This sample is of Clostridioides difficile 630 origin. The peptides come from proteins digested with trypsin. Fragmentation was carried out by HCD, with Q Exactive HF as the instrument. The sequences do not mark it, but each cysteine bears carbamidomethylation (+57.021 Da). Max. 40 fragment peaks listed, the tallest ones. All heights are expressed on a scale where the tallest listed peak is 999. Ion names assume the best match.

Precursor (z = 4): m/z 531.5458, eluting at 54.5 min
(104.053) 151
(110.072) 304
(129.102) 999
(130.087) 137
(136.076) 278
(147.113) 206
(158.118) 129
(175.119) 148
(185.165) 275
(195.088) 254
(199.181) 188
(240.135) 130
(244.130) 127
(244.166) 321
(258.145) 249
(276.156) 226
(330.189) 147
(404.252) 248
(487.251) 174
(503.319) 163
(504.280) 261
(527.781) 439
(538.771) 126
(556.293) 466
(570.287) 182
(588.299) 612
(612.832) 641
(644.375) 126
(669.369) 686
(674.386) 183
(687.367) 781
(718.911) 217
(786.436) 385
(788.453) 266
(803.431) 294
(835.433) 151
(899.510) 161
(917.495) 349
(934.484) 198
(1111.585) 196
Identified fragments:
m/z 147.11: y1 +K
m/z 276.16: y2 +E
m/z 404.25: y3 +K
m/z 503.32: y4 +V
m/z 788.45: y7 +ADV
m/z 917.50: y8 +E
m/z 527.78: y9^2+ +H
m/z 1111.59: y10 +G
m/z 556.29: y10^2+
m/z 612.83: y11^2+ +L
m/z 669.37: y12^2+ +I
m/z 718.91: y13^2+ +V
m/z 244.13: b3 +SGV
m/z 487.25: b5 +KD
m/z 588.30: b6 +T
m/z 687.37: b7 +V
m/z 786.44: b8 +V
m/z 129.10: y1-H2O
m/z 130.09: y1-NH3
m/z 258.15: y2-H2O
m/z 570.29: b6-H2O
m/z 195.09: GH internal
m/z 110.07: immonium H
Candidate: SGVKDTVVILGHEADVVKEK
Assignment confidence: 0.99
Modified residues: none
Monoisotopic mass: 2122.1634 Da
Explained intensity: 72%
Cleavages seen: 14 of 19
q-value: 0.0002
From protein: Bifunctional protein GlmU (glmU, Q181B4)
Taxon: Clostridioides difficile
Observed mass: 2122.154 Da